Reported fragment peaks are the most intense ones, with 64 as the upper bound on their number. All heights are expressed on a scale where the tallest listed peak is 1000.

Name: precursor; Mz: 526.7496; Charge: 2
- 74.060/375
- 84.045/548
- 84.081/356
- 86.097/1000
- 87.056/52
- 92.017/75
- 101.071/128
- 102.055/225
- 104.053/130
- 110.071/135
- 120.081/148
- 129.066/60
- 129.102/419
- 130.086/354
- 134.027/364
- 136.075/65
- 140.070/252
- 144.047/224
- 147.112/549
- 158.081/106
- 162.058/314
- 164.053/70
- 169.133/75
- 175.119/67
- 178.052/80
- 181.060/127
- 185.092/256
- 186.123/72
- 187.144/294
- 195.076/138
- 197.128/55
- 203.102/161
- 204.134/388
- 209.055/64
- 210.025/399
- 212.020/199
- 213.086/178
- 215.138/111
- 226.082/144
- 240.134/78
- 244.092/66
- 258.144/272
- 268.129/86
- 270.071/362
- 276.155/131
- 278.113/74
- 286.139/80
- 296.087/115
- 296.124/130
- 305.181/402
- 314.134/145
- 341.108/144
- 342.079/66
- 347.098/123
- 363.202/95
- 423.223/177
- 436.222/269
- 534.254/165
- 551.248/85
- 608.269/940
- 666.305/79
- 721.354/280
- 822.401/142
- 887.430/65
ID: ETTLGDMTGK
Probability correct: 0.99
Could also be: none
Modifications: none
Theoretical neutral mass: 1051.4856 Da
Bonds covered: 8 of 9
Neutral mass: 1051.485 Da
Fragment matches: [(74.060, "imm T"), (84.045, "imm E-18"), (84.081, "imm K-17"), (86.097, "imm L/I"), (102.055, "a1"), (104.053, "imm M"), (129.102, "y1-18"), (130.086, "y1-17"), (147.112, "y1"), (186.123, "y2-18"), (187.144, "internal TL-28"), (197.128, "internal TL-18"), (203.102, "a2"), (204.134, "y2"), (213.086, "b2-18"), (215.138, "internal TL"), (286.139, "internal LGD"), (296.124, "y6-17^2"), (305.181, "y3"), (314.134, "b3-18"), (436.222, "y4"), (551.248, "y5"), (608.269, "y6"), (721.354, "y7"), (822.401, "y8")]

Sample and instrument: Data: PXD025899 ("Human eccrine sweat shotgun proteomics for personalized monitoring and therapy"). This sample is of Homo sapiens origin. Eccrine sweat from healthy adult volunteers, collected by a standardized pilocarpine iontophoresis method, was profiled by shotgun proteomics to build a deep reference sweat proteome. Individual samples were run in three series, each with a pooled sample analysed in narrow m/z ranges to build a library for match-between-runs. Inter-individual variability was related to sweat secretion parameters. Conditions of this sample: material: eccrine sweat; clinical group: healthy. The protein sample was treated with trypsin for digestion. The mass spectrometer was Q Exactive Plus. The software merged each recognised isotope cluster into one peak at charge 1.